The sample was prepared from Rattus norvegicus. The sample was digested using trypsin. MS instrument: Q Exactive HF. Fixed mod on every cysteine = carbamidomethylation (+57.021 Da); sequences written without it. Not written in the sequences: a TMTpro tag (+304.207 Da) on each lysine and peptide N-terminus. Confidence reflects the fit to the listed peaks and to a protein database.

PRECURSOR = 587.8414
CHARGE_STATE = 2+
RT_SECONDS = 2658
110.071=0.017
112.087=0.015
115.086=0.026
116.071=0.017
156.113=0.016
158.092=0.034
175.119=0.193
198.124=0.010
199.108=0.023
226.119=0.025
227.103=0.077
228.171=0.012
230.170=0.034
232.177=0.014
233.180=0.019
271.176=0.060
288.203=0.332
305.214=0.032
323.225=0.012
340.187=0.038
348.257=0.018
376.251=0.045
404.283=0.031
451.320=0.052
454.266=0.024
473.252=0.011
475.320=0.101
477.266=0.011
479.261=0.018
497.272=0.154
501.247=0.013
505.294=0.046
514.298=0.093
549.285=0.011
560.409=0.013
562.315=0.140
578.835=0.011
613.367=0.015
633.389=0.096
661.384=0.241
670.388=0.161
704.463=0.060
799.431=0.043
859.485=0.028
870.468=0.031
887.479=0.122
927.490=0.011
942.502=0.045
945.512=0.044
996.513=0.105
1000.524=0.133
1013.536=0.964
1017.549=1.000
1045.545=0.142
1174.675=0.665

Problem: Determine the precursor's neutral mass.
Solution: Applying (m/z − 1.00728) × 2 yields 1173.668 Da.

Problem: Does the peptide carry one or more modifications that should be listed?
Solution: Modifications to report: none.

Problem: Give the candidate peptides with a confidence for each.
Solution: {"AEGVPELR": "very strong, 99%"}

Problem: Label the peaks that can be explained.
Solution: 112.09 [Imm-R-NH3], 158.09 [y1-NH3], 175.12 [y1], 271.18 [y2-NH3], 288.20 [y2], 305.21 [cleaved tag], 340.19 [int. PEL], 348.26 [a1], 376.25 [b1], 497.27 [y4-NH3], 505.29 [b2], 514.30 [y4], 562.32 [b3], 578.84 [prec-H2O^2], 613.37 [y5], 633.39 [a4], 661.38 [b4], 670.39 [y6], 799.43 [y7], 859.49 [a6], 887.48 [b6], 1174.68 [prec]

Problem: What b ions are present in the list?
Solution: b1, b2, b3, b4 and b6.

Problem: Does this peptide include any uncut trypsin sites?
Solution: Zero missed sites.

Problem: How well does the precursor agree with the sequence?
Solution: The calculated m/z is 587.8412, so the error is +0.4 ppm.

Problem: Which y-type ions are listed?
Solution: y1, y2, y4, y5, y6 and y7.